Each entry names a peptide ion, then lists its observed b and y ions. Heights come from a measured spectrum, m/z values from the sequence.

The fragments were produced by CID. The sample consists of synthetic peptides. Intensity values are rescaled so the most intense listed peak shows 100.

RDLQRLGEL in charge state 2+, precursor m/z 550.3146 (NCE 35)
257.143	1	b4²⁺
261.145	2	y2
272.135	38	b2
318.166	2	y3
335.193	23	b5²⁺
385.219	9	b3
391.735	6	b6²⁺
414.751	2	y7²⁺
420.246	15	b7²⁺
431.250	3	y4
472.264	2	y8²⁺
484.767	100	b8²⁺
513.278	15	b4
587.351	5	y5
669.379	3	b5
715.410	10	y6
828.494	51	y7
839.485	3	b7
943.521	14	y8

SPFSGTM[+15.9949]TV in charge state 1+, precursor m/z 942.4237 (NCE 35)
332.160	14	b3
366.169	8	y3
419.193	14	b4
467.217	14	y4
476.214	37	b5
524.238	29	y5
577.262	51	b6
611.271	100	y6
724.297	59	b7
758.339	96	y7
825.345	61	b8
855.392	27	y8

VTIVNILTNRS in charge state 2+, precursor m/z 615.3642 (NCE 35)
201.123	2	b2
262.151	3	y2
314.207	6	b3
376.194	14	y3
413.276	9	b4
477.242	23	y4
515.306	8	y9²⁺
527.319	7	b5
562.843	100	b10²⁺
565.830	2	y10²⁺
590.326	26	y5
640.403	12	b6
703.410	5	y6
753.487	10	b7
817.453	20	y7
854.535	4	b8
916.521	7	y8
1029.605	3	y9

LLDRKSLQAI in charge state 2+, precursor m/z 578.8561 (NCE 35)
203.139	4	y2
227.175	10	b2
330.208	1	y6²⁺
331.198	4	y3
342.202	8	b3
357.219	3	b6²⁺
408.259	30	y7²⁺
413.761	6	b7²⁺
444.282	3	y4
465.772	14	y8²⁺
477.790	28	b8²⁺
498.303	8	b4
513.309	100	b9²⁺
522.314	72	y9²⁺
531.314	2	y5
626.398	16	b5
659.409	4	y6
713.430	7	b6
815.510	9	y7
826.515	19	b7
930.537	9	y8
954.573	11	b8
1025.610	5	b9
1043.621	1	y9

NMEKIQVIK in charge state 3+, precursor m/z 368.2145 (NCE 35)
147.113	3	y1
244.166	3	y4²⁺
246.091	16	b2
260.197	3	y2
308.660	3	b5²⁺
359.265	12	y3
375.133	1	b3
429.276	100	y7²⁺
487.324	6	y4
494.797	46	y8²⁺
600.408	3	y5

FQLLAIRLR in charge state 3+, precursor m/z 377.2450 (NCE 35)
276.134	20	b2
314.716	3	y5²⁺
371.258	6	y6²⁺
389.218	2	b3
427.800	100	y7²⁺
491.830	15	y8²⁺

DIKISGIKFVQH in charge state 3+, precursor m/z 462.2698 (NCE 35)
156.077	26	y1
229.118	6	b2
265.640	9	y4²⁺
329.687	6	y5²⁺
383.204	6	y3
386.229	14	y6²⁺
414.740	9	y7²⁺
470.297	6	b4
501.803	6	b9²⁺
514.798	77	y9²⁺
530.272	34	y4
557.329	9	b5
578.846	100	y10²⁺
614.351	6	b6
615.366	20	b11²⁺
635.388	3	y11²⁺
658.367	9	y5
727.435	14	b7
915.505	3	y8
1002.598	3	b9

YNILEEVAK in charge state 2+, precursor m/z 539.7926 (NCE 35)
218.150	3	y2
278.114	81	b2
317.218	2	y3
391.198	35	b3
401.239	3	y7²⁺
446.261	13	y4
504.282	11	b4
575.304	51	y5
633.324	5	b5
688.388	100	y6
762.367	2	b6
801.472	93	y7
861.435	3	b7
915.515	9	y8
932.472	3	b8